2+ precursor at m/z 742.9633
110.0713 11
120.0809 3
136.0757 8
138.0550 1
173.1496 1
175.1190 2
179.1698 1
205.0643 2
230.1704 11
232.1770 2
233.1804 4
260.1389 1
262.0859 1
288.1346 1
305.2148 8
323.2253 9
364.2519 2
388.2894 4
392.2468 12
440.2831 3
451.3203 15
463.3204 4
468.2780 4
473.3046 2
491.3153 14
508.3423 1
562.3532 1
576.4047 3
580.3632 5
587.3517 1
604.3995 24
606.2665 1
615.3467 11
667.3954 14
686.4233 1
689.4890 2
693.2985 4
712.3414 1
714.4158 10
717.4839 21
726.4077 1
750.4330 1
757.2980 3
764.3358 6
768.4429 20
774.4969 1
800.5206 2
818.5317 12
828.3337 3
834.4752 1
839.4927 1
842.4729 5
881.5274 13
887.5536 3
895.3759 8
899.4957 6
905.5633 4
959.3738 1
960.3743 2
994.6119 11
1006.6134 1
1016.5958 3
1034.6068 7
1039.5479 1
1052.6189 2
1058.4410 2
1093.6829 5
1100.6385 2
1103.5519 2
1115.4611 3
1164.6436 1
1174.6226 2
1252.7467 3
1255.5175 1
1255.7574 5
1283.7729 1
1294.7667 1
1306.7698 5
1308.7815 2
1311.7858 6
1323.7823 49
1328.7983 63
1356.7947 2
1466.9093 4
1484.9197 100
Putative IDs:
1. [TMTpro]-SVLLTSEK[TMTpro], probability 0.99
Modifications: a TMTpro tag on the N-terminus and a TMTpro tag on K8; Error: +0.9 ppm; Share of listed intensity explained: 51%; Backbone bonds with an ion: 7 of 7; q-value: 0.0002; Protein's organism: Rattus norvegicus; Residues the ladder does not order: none
Peak assignments: parent+ (1484.9197), b3+ (604.3995), b4+ (717.4839), y4+ (768.4429), y1+ (451.3203), b2+ (491.3153), y3+ (667.3954), y5+ (881.5274), b1+ (392.2468), b5+ (818.5317), y6+ (994.6119), whole tag (305.2148), b7+ (1034.6068), y2+ (580.3632), y7+ (1093.6829), a2+ (463.3204), b6+ (905.5633), b7-H2O+ (1016.5958), a3+ (576.4047), b6-H2O+ (887.5536), b5-H2O+ (800.5206), a4+ (689.4890), b2-H2O+ (473.3046), a1+ (364.2519), y2-H2O+ (562.3532), y4-H2O+ (750.4330), a7+ (1006.6134)

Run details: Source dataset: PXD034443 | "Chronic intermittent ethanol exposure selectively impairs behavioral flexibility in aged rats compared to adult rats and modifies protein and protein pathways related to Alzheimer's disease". The biological material was derived from Rattus norvegicus. The sample: material: hippocampus; time: young adult (8 weeks old at start); tmt mix: ethanol gavage and water gavage rats; fraction: 10. The peptides come from proteins digested with trypsin. The peptides were measured on Q Exactive HF.